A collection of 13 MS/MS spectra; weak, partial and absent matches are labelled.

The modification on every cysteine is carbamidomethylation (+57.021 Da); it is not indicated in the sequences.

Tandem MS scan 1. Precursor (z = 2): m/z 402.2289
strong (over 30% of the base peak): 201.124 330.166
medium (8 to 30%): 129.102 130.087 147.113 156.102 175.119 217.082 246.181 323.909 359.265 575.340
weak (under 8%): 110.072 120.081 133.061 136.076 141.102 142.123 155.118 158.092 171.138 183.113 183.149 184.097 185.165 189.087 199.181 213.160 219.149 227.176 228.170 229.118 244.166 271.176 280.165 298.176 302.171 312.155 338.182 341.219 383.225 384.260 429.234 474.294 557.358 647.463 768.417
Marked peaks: 201.12 = a2, 330.17 = b3, 575.34 = y5, 147.11 = y1, 246.18 = y2, 129.10 = y1-H2O, 217.08 = internal TD, 130.09 = y1-NH3, 359.27 = y3, 229.12 = b2, 474.29 = y4, 429.23 = internal TDLV, 185.17 = internal LV-CO, 302.17 = a3, 228.17 = y2-H2O, 312.16 = b3-H2O, 213.16 = internal LV, 189.09 = internal TD-CO
Plausible peptides:
1) DITDLVK | 0.65
2) [Formyl]-SLTDIVK | 0.10
The evidence is split between these peptides.

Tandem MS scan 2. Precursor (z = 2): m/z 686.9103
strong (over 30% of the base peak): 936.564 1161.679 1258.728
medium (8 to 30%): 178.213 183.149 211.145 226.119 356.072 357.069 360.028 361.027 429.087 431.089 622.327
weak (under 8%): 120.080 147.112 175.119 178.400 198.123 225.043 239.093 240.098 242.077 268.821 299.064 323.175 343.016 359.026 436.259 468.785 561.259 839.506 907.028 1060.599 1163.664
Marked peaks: 1258.73 = y13, 936.56 = y10, 1161.68 = y12, 226.12 = internal PQ, 183.15 = a2, 211.15 = b2, 468.79 = y10^2+, 175.12 = y1, 839.51 = y9, 436.26 = b4, 198.12 = internal PQ-CO
Plausible peptides:
1) LPPQPGGAVPVLAR at M+1 | 0.75

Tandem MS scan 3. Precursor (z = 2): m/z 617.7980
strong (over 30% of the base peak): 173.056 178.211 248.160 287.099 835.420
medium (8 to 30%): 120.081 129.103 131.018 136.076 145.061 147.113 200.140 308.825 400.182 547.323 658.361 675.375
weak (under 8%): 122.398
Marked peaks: 835.42 = y6, 287.10 = b2, 173.06 = b1, 248.16 = y2, 400.18 = b3, 129.10 = y1-H2O, 145.06 = a1, 147.11 = y1, 547.32 = y4, 675.38 = y5, 658.36 = y5-NH3
Plausible peptides:
1) [Carbamyl]-ENICQWLTK | 0.90
PTMs: carbamylation on the N-terminus
Mass error: +0.2 ppm
Cleavages seen: 7 of 8
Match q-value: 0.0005

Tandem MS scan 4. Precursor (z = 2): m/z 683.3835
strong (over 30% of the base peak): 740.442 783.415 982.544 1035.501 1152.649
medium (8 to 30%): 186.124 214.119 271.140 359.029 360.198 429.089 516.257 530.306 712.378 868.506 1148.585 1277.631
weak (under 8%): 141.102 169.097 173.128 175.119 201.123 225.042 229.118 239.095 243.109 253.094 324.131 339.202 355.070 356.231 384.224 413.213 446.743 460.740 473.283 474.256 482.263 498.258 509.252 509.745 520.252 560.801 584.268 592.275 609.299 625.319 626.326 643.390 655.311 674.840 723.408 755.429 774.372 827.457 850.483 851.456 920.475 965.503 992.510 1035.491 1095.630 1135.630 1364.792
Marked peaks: 740.44 = y7, 1152.65 = y11, 982.54 = y9, 186.12 = a2, 214.12 = b2, 868.51 = y8, 530.31 = y5, 271.14 = b3, 360.20 = y3, 1095.63 = y10, 243.11 = internal NQ, 175.12 = y1, 1135.63 = y11-NH3, 609.30 = b6-NH3, 384.22 = b4, 643.39 = y6, 626.33 = b6, 473.28 = y4, 413.21 = internal GLNQ, 356.23 = a4, 339.20 = internal QPI
Plausible peptides:
1) NVGLNQPIGIGQR | 0.99
PTMs: none
Mass error: +0.0 ppm
Cleavages seen: 10 of 12
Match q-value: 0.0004

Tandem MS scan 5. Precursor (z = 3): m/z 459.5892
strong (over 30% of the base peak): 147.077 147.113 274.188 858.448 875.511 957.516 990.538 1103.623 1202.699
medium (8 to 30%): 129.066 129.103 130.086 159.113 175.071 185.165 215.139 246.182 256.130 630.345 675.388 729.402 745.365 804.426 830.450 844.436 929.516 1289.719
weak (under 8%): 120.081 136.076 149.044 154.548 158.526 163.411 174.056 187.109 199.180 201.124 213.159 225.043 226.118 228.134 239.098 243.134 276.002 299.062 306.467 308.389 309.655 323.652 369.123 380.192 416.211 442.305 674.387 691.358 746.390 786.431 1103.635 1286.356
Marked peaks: 990.54 = y8, 1103.62 = y9, 875.51 = y7, 1202.70 = y10, 147.08 = a2, 147.11 = y1, 175.07 = b2, 246.18 = y2, 129.10 = y1-H2O, 130.09 = y1-NH3, 159.11 = internal SV-CO, 185.17 = internal VL-CO, 256.13 = b3-H2O, 1289.72 = y11, 213.16 = internal VL, 187.11 = internal SV, 442.31 = y4, 136.08 = imm Y
Plausible peptides:
1) SSVLN[Deamidated]NRYPVVK | 0.95
PTMs: deamidation on N5
Mass error: -0.1 ppm
Cleavages seen: 8 of 11
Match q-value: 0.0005

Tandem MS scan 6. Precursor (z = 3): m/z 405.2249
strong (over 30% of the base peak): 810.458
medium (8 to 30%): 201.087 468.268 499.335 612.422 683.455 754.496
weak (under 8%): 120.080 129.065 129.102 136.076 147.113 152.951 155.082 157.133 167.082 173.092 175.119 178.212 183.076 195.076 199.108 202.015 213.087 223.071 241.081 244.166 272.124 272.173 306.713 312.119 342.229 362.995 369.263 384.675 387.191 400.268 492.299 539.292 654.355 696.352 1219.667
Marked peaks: 499.34 = y4, 612.42 = y5, 683.46 = y6, 754.50 = y7, 272.12 = internal AEA, 241.08 = b2-H2O, 147.11 = y1, 400.27 = y3, 306.71 = y5^2+, 129.10 = y1-H2O, 244.17 = y2, 342.23 = y6^2+, 369.26 = internal IVR, 312.12 = b3-H2O
Plausible peptides:
1) EEAEAAIVRPK at M+1 | 0.99
PTMs: none
Cleavages seen: 7 of 10
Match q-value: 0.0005

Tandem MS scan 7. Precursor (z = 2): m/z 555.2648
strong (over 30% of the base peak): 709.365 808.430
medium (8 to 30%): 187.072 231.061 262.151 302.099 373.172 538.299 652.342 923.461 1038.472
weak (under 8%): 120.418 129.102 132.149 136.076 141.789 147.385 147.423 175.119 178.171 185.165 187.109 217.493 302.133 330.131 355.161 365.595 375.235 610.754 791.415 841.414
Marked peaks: 709.37 = y6, 808.43 = y7, 302.10 = b3, 923.46 = y8, 231.06 = internal N[Deamidated]D, 187.07 = b2, 262.15 = y2, 538.30 = y4, 652.34 = y5, 375.24 = y3, 330.13 = internal N[Deamidated]DV, 175.12 = y1, 136.08 = imm Y
Plausible peptides:
1) AN[Deamidated]DVGNYISR | 0.98
PTMs: deamidation on N2
Mass error: +0.1 ppm
Cleavages seen: 8 of 9
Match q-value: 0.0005

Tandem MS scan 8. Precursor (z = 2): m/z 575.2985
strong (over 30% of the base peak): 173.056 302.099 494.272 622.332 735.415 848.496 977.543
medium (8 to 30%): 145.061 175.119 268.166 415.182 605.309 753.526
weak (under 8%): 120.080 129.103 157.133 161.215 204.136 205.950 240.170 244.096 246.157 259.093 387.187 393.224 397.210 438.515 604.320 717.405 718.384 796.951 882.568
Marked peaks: 735.42 = y6, 622.33 = y5, 302.10 = b2, 173.06 = b1, 848.50 = y7, 977.54 = y8, 494.27 = y4, 415.18 = b3, 145.06 = a1, 175.12 = y1, 605.31 = y5-NH3, 387.19 = a3, 393.22 = y3, 246.16 = y2, 604.32 = y5-H2O, 718.38 = y6-NH3, 717.41 = y6-H2O, 120.08 = imm F
Plausible peptides:
1) [Carbamyl]-EELLQTFAR | 0.90
PTMs: carbamylation on the N-terminus
Mass error: -0.1 ppm
Cleavages seen: 8 of 8
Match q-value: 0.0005

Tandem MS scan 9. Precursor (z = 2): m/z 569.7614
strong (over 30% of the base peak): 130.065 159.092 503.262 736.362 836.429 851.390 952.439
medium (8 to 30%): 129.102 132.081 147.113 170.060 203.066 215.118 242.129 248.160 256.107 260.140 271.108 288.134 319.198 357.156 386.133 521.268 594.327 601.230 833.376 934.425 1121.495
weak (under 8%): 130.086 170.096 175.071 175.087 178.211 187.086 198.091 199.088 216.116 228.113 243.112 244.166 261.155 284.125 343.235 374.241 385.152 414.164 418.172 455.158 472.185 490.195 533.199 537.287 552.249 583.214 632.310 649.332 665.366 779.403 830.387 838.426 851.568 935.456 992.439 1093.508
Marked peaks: 159.09 = imm W, 952.44 = y8, 851.39 = y7, 503.26 = y4-H2O, 736.36 = y6, 248.16 = y2, 319.20 = y3, 147.11 = y1, 833.38 = y7-H2O, 260.14 = a2, 203.07 = internal DS, 521.27 = y4, 129.10 = y1-H2O, 934.43 = y8-H2O, 288.13 = b2, 601.23 = b5-NH3, 175.07 = internal DS-CO, 490.20 = b4, 130.09 = y1-NH3, 472.19 = b4-H2O, 649.33 = y5, 533.20 = internal DSQW[Oxidation], 632.31 = y5-NH3, 385.15 = b3-H2O, 418.17 = internal SQW[Oxidation]
Plausible peptides:
1) WTDSQW[Oxidation]ATK | 0.90
PTMs: oxidation on W6
Mass error: -0.7 ppm
Cleavages seen: 8 of 8
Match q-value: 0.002

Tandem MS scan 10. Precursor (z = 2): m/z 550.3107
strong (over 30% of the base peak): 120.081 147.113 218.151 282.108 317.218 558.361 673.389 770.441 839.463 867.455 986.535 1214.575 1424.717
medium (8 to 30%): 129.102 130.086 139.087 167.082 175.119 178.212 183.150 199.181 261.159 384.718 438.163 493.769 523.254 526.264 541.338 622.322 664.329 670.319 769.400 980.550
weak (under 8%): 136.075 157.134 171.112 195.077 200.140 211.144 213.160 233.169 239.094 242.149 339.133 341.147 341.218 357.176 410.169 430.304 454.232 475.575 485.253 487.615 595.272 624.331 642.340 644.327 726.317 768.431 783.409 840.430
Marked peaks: 839.46 = y8, 770.44 = y7, 120.08 = imm F, 673.39 = y6, 282.11 = internal S[Dehydrated]PD, 558.36 = y5, 986.54 = y9, 218.15 = y2, 147.11 = y1, 317.22 = y3, 493.77 = y9^2+, 129.10 = y1-H2O, 670.32 = b6, 167.08 = internal S[Dehydrated]P, 130.09 = y1-NH3, 261.16 = b2, 541.34 = y5-NH3, 139.09 = internal S[Dehydrated]P-CO, 410.17 = internal S[Dehydrated]PDQ, 357.18 = internal DQI, 200.14 = y2-H2O, 341.15 = internal PDQ, 430.30 = y4, 783.41 = b7, 454.23 = internal PDQI, 485.25 = y9-NH3^2+, 171.11 = internal VA, 242.15 = internal QI, 341.22 = internal QIV, 624.33 = internal PDQIVA, 213.16 = internal IV
Plausible peptides:
1) IFS[Dehydrated]PDQIVAK | 0.90
PTMs: dehydration on S3
Mass error: -0.5 ppm
Cleavages seen: 9 of 9
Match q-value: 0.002

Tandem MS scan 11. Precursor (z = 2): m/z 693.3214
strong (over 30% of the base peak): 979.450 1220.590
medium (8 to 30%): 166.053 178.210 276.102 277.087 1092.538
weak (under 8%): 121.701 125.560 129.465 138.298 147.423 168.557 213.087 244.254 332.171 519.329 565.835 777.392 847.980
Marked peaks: 979.45 = b8, 1220.59 = b10, 1092.54 = b9, 166.05 = y1, 277.09 = y2-NH3, 276.10 = y2-H2O, 777.39 = b6
Plausible peptides:
1) LRQSYESDLQM[Oxidation] | 0.85
PTMs: oxidation on M11
Mass error: -0.7 ppm
Cleavages seen: 4 of 10
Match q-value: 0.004

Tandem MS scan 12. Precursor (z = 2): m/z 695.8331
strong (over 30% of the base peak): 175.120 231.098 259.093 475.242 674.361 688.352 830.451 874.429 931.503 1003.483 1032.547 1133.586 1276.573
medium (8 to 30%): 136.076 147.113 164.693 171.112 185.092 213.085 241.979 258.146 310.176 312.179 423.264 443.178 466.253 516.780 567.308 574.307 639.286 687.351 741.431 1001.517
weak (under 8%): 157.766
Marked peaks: 874.43 = y6, 1276.57 = y10, 475.24 = y3, 688.35 = y5, 1003.48 = y7, 231.10 = internal EE-CO, 259.09 = internal EE, 175.12 = y1, 136.08 = imm Y, 171.11 = b2, 312.18 = y2, 574.31 = y4, 258.15 = b3
Plausible peptides:
1) IGSEEWNVYHR at M+1 | 0.99
PTMs: none
Cleavages seen: 10 of 10
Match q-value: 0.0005

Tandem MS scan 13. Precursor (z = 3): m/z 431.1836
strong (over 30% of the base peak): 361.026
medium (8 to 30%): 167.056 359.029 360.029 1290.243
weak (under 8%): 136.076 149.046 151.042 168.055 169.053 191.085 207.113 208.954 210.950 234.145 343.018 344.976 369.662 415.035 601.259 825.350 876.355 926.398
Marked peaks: 601.26 = y5, 926.40 = y8, 369.66 = y6^2+, 191.09 = a2, 234.15 = y2, 825.35 = y7
Plausible peptides:
1) MSFTSHN[Deamidated]DHSK | 0.85
PTMs: deamidation on N7
Mass error: -0.7 ppm
Cleavages seen: 5 of 10
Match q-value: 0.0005

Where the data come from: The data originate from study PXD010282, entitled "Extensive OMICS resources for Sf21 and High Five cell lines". Organisms in this study: Spodoptera frugiperda and Trichoplusia ni. Cleaved with trypsin. The software merged each recognised isotope cluster into one peak at charge 1.